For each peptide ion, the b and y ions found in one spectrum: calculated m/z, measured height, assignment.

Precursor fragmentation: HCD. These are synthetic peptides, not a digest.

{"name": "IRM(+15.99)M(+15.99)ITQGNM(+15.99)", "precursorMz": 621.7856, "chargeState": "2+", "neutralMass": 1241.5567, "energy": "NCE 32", "peaks": {"166.0532": [999, "y(1)"],"270.1924": [100, "b(2)"],"280.0962": [350, "y(2)"],"337.1176": [290, "y(3)"],"339.1773": [30, "b(5)++"],"389.7011": [110, "b(6)++"],"417.2278": [40, "b(3)"],"453.7304": [90, "b(7)++"],"465.1762": [80, "y(4)"],"482.2411": [80, "b(8)++"],"539.2626": [30, "b(9)++"],"564.2632": [180, "b(4)"],"566.2239": [130, "y(5)"],"677.3473": [539, "b(5)"],"778.3950": [400, "b(6)"],"906.4536": [370, "b(7)"],"963.4750": [210, "b(8)"],"1077.5179": [190, "b(9)"]}}

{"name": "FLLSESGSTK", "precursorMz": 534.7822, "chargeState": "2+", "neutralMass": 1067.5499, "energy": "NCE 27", "peaks": {"261.1598": [500, "b(2)"],"374.2438": [40, "b(3)"],"392.2140": [20, "y(4)"],"404.7060": [60, "y(8)++"],"461.2480": [10, "y(9)++"],"479.2460": [70, "y(5)"],"608.2886": [80, "y(6)"],"695.3206": [460, "y(7)"],"808.4047": [999, "y(8)"],"921.4888": [80, "y(9)"]}}

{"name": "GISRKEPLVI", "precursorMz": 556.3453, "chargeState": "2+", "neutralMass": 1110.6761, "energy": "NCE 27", "peaks": {"132.1019": [30, "y(1)"],"171.1128": [50, "b(2)"],"231.1703": [130, "y(2)"],"336.1954": [10, "b(6)++"],"384.7218": [50, "b(7)++"],"414.2459": [20, "b(4)"],"441.2638": [320, "b(8)++"],"490.7980": [999, "b(9)++"],"542.3409": [40, "b(5)"],"671.3835": [190, "b(6)"],"768.4363": [20, "b(7)"],"854.5458": [10, "y(7)"],"881.5203": [180, "b(8)"],"941.5778": [20, "y(8)"],"980.5887": [40, "b(9)"]}}

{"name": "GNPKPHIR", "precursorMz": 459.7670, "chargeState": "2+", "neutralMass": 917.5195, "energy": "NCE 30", "peaks": {"172.0717": [90, "b(2)"],"175.1190": [70, "y(1)"],"261.6610": [30, "y(4)++"],"269.1244": [30, "b(3)"],"288.2030": [20, "y(2)"],"325.7085": [30, "y(5)++"],"374.2348": [320, "y(6)++"],"425.2619": [20, "y(3)"],"431.2563": [50, "y(7)++"],"522.3147": [999, "y(4)"],"650.4097": [60, "y(5)"],"747.4624": [250, "y(6)"]}}

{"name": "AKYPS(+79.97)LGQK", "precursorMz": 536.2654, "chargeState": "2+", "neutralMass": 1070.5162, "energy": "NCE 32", "peaks": {"147.1128": [270, "y(1)"],"200.1394": [999, "b(2)"],"332.1928": [110, "y(3)"],"355.1677": [40, "y(6)++"],"363.2027": [539, "b(3)"],"436.6993": [50, "y(7)++"],"445.2769": [170, "y(4)"],"500.7468": [40, "y(8)++"],"612.2753": [50, "y(5)"],"709.3280": [160, "y(6)"],"872.3914": [270, "y(7)"]}}

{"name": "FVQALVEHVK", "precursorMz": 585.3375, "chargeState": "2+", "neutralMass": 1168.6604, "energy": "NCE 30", "peaks": {"147.1128": [480, "y(1)"],"246.1812": [150, "y(2)"],"247.1441": [549, "b(2)"],"362.7213": [40, "y(6)++"],"375.2027": [450, "b(3)"],"383.2401": [230, "y(3)"],"446.2398": [210, "b(4)"],"462.2691": [330, "y(8)++"],"511.8033": [180, "y(9)++"],"512.2827": [350, "y(4)"],"559.3239": [80, "b(5)"],"611.3511": [559, "y(5)"],"724.4352": [629, "y(6)"],"795.4723": [999, "y(7)"],"923.5309": [999, "y(8)"],"1022.5993": [60, "y(9)"],"1023.5622": [110, "b(9)"]}}

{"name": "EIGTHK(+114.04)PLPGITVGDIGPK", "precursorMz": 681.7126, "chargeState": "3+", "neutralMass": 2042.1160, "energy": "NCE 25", "peaks": {"147.1128": [40, "y(1)"],"243.1339": [100, "b(2)"],"244.1656": [30, "y(2)"],"301.1870": [60, "y(3)"],"393.7214": [50, "y(8)++"],"414.2711": [190, "y(4)"],"439.2299": [20, "b(7)++"],"450.2635": [20, "y(9)++"],"495.7720": [130, "b(8)++"],"527.3006": [999, "y(11)++"],"538.2620": [70, "b(5)"],"544.2984": [70, "b(9)++"],"572.8091": [110, "b(10)++"],"586.3195": [430, "y(6)"],"629.3511": [250, "b(11)++"],"679.8750": [150, "b(12)++"],"685.3879": [340, "y(7)"],"753.4379": [50, "y(14)++"],"780.3999": [120, "b(6)"],"786.4356": [979, "y(8)"],"815.4334": [60, "b(15)++"],"821.9674": [60, "y(15)++"],"877.4526": [30, "b(7)"],"899.5197": [120, "y(9)"],"901.0020": [270, "y(17)++"],"956.5411": [330, "y(10)"],"957.5440": [120, "y(18)++"],"990.5367": [539, "b(8)"],"1053.5939": [879, "y(11)"],"1144.6110": [40, "b(10)"],"1257.6949": [40, "b(11)"]}}

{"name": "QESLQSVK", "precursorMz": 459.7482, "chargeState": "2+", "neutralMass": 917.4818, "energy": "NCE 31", "peaks": {"147.1128": [629, "y(1)"],"246.1812": [190, "y(2)"],"258.1085": [90, "b(2)"],"287.6816": [30, "y(5)++"],"331.1976": [40, "y(6)++"],"333.2133": [719, "y(3)"],"345.1405": [10, "b(3)"],"458.2245": [30, "b(4)"],"461.2718": [659, "y(4)"],"574.3559": [290, "y(5)"],"661.3879": [999, "y(6)"],"790.4305": [160, "y(7)"]}}

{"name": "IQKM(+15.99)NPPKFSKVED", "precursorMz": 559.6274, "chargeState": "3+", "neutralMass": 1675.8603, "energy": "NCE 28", "peaks": {"134.0448": [38, "y(1)"],"242.1499": [327, "b(2)"],"263.0874": [58, "y(2)"],"362.1558": [19, "y(3)"],"523.7795": [173, "y(9)++"],"577.2828": [19, "y(5)"],"580.8010": [58, "y(10)++"],"631.3232": [58, "b(5)"],"654.3187": [192, "y(11)++"],"658.3632": [58, "b(11)++"],"707.8974": [115, "b(12)++"],"718.3661": [999, "y(12)++"],"724.3512": [58, "y(6)"],"782.3954": [173, "y(13)++"],"852.4462": [19, "y(7)"],"949.4989": [19, "y(8)"],"1046.5516": [38, "y(9)"]}}

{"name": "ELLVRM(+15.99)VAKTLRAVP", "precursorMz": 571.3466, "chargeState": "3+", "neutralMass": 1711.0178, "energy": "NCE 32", "peaks": {"116.0706": [719, "y(1)"],"215.1390": [939, "y(2)"],"243.1339": [420, "b(2)"],"356.2180": [70, "b(3)"],"379.7151": [30, "b(6)++"],"392.7556": [110, "y(7)++"],"428.2742": [40, "y(8)++"],"429.2493": [20, "b(7)++"],"442.2773": [60, "y(4)"],"555.3613": [210, "y(5)"],"579.3392": [30, "b(10)++"],"611.3875": [30, "b(5)"],"629.3766": [160, "y(11)++"],"656.4090": [859, "y(6)"],"678.9108": [340, "y(12)++"],"713.9318": [50, "b(12)++"],"735.4529": [999, "y(13)++"],"749.4503": [90, "b(13)++"],"784.5040": [470, "y(7)"],"791.9949": [110, "y(14)++"],"798.9846": [360, "b(14)++"],"855.5411": [220, "y(8)"],"857.4913": [80, "b(7)"],"928.5284": [130, "b(8)"],"954.6095": [20, "y(9)"]}}

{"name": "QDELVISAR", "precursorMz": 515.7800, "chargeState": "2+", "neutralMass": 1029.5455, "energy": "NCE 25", "peaks": {"175.1190": [50, "y(1)"],"244.0928": [200, "b(2)"],"246.1561": [50, "y(2)"],"273.1739": [10, "y(5)++"],"329.7159": [20, "y(6)++"],"333.1881": [420, "y(3)"],"373.1354": [130, "b(3)"],"394.2372": [110, "y(7)++"],"446.2722": [999, "y(4)"],"486.2195": [80, "b(4)"],"545.3406": [619, "y(5)"],"585.2878": [50, "b(5)"],"658.4246": [210, "y(6)"],"787.4672": [270, "y(7)"],"902.4942": [90, "y(8)"]}}

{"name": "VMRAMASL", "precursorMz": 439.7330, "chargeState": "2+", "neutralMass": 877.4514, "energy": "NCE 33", "peaks": {"132.1019": [999, "y(1)"],"219.1339": [739, "y(2)"],"231.1162": [40, "b(2)"],"295.1511": [30, "b(5)++"],"387.2173": [220, "b(3)"],"458.2544": [210, "b(4)"],"589.2949": [609, "b(5)"],"648.3497": [230, "y(6)"],"660.3320": [869, "b(6)"],"747.3640": [629, "b(7)"],"779.3903": [250, "y(7)"]}}

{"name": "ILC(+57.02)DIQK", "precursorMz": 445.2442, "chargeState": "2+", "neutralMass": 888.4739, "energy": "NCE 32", "peaks": {"147.1128": [70, "y(1)"],"227.1754": [130, "b(2)"],"275.1714": [260, "y(2)"],"332.1602": [10, "y(5)++"],"387.2061": [20, "b(3)"],"388.2554": [200, "y(3)"],"388.7022": [30, "y(6)++"],"502.2330": [100, "b(4)"],"503.2824": [160, "y(4)"],"663.3130": [999, "y(5)"],"776.3971": [629, "y(6)"]}}

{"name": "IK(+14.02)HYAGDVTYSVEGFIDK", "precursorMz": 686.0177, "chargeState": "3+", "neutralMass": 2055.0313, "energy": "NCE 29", "peaks": {"147.1128": [40, "y(1)"],"262.1397": [140, "y(2)"],"342.6950": [30, "b(6)++"],"375.2238": [90, "y(3)"],"400.2085": [689, "b(7)++"],"449.7427": [410, "b(8)++"],"500.2665": [390, "b(9)++"],"522.2922": [40, "y(4)"],"529.2637": [50, "y(9)++"],"579.3137": [410, "y(5)"],"581.7982": [150, "b(10)++"],"625.3142": [190, "b(11)++"],"627.3613": [40, "b(5)"],"674.8484": [80, "b(12)++"],"708.3563": [579, "y(6)"],"767.8804": [40, "b(14)++"],"799.4097": [370, "b(7)"],"807.4247": [400, "y(7)"],"894.4567": [999, "y(8)"],"898.4781": [310, "b(8)"],"999.5258": [250, "b(9)"],"1057.5200": [619, "y(9)"],"1158.5677": [320, "y(10)"],"1162.5891": [40, "b(10)"],"1249.6212": [50, "b(11)"]}}